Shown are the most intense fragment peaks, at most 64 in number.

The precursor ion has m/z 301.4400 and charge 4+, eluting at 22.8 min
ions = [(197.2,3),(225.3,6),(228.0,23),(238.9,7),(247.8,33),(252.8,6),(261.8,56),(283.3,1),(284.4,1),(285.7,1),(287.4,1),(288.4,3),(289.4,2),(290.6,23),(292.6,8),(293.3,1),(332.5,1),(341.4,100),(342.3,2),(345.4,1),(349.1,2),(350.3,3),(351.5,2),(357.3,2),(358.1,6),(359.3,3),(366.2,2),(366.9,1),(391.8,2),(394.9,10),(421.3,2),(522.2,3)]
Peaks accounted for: 228.0 (y6^3+), 261.8 (b5^2+ or y7^3+), 292.6 (y5^2+), 341.4 (y6^2+), 357.3 (y3), 391.8 (y7^2+), 421.3 (b4), 522.2 (b5)
Hits:
- LHGITPARPLK (0.95)
Elemental formula: C55H95N17O13
Calculated mass: 1201.7295 Da
Mass error: +1.1 ppm
Matched intensity: 62%
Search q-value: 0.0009
Protein match: Large ribosomal subunit protein eL34 (A0A8W8NT75)
Neutral mass: 1201.731 Da
Residues the ladder does not order: L1-I4, A7-R8, P9-K11

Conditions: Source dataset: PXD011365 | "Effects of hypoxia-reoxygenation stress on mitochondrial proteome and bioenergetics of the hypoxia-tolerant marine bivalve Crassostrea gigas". Sample: Magallana gigas. Sample details: material: gill mitochondria; extract: phosphoprotein-enriched mitochondrial proteins. The digest was prepared with trypsin. MS2 fragmentation method: CID. Low-resolution MS/MS; allow 0.5 m/z on fragment masses.